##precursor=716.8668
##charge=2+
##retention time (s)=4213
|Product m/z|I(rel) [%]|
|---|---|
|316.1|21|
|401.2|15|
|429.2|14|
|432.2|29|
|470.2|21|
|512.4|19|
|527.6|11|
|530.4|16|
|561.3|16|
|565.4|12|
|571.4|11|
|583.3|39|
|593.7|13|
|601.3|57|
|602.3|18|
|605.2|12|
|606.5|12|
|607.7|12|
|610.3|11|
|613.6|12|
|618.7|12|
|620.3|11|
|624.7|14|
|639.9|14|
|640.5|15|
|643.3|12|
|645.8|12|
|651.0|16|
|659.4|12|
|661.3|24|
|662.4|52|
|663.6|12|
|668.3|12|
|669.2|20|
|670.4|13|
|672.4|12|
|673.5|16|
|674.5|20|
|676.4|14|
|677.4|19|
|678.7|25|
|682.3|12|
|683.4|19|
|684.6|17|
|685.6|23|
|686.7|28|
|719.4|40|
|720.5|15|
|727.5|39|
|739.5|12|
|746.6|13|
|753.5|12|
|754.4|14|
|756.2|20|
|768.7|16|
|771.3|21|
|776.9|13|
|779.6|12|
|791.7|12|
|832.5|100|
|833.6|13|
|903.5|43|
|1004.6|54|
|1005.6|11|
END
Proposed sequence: AEDITAIGTESAVR
Certainty: confident
Alternative assignments: none close
Modified residues: none
Calculated mass: 1431.7205 Da
Precursor mass error: -1.0 ppm
Bonds covered: 8 of 13
Precursor neutral mass: 1431.719 Da
Interpreted peaks:
m/z 316.1: b3
m/z 401.2: a4
m/z 429.2: b4
m/z 432.2: y4
m/z 530.4: b5
m/z 561.3: y5
m/z 583.3: b6-H2O
m/z 601.3: b6
m/z 602.3: b6 M+1
m/z 662.4: y6
m/z 663.6: y6 M+1
m/z 719.4: y7
m/z 720.5: y7 M+1
m/z 832.5: y8
m/z 833.6: y8 M+1
m/z 903.5: y9
m/z 1004.6: y10
m/z 1005.6: y10 M+1

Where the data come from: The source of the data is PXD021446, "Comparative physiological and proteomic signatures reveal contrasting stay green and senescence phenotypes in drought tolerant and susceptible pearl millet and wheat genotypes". Species in the dataset: Triticum aestivum and [Pennisetum] glaucum subsp. monodii. Conditions of this sample: extract: total protein, SDS-PAGE pre-fractionated, in-gel tryptic digest. The peptides come from proteins digested with trypsin. Mass spectrometer LTQ Orbitrap Elite, fragmentation CID. The fragment scans are low resolution (about ±0.5 m/z).